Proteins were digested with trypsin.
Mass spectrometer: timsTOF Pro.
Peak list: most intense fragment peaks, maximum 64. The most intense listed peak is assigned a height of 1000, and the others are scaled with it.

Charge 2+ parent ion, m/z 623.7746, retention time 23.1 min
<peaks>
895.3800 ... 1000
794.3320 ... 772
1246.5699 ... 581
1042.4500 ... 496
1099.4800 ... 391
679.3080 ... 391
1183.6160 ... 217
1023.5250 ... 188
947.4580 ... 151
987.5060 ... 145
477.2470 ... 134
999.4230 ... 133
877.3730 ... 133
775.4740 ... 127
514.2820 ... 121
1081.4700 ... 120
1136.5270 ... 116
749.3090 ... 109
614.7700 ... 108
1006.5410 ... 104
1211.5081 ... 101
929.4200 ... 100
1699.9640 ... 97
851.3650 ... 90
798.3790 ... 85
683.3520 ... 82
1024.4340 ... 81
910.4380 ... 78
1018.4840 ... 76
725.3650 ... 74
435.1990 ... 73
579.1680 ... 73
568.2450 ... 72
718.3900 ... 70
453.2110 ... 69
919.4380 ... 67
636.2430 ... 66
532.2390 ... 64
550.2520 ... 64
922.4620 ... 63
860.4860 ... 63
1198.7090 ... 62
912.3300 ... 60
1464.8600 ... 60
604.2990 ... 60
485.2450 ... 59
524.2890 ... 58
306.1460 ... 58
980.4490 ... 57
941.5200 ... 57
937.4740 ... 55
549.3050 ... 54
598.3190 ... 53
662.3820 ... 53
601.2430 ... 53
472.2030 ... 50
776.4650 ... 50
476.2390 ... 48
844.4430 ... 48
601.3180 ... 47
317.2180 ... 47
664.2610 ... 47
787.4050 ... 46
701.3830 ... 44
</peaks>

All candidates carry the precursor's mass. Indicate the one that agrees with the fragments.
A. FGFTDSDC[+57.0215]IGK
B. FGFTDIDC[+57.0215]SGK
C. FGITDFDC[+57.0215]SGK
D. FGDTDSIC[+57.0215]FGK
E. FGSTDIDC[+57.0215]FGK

A, FGFTDSDC[+57.0215]IGK. Ion matches (b and y): 9 for A, 7 for B, 2 for C, 2 for D and 2 for E.

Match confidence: confident, 99%
Labelled peaks:
306.1460  GFT internal
317.2180  y3
435.1990  b4-H2O
453.2110  b4
477.2470  y4
568.2450  b5
614.7700  precursor-H2O++
679.3080  y6
794.3320  y7
877.3730  y8-H2O
895.3800  y8
912.3300  b8-H2O
1024.4340  y9-H2O
1042.4500  y9
1081.4700  y10-H2O
1099.4800  y10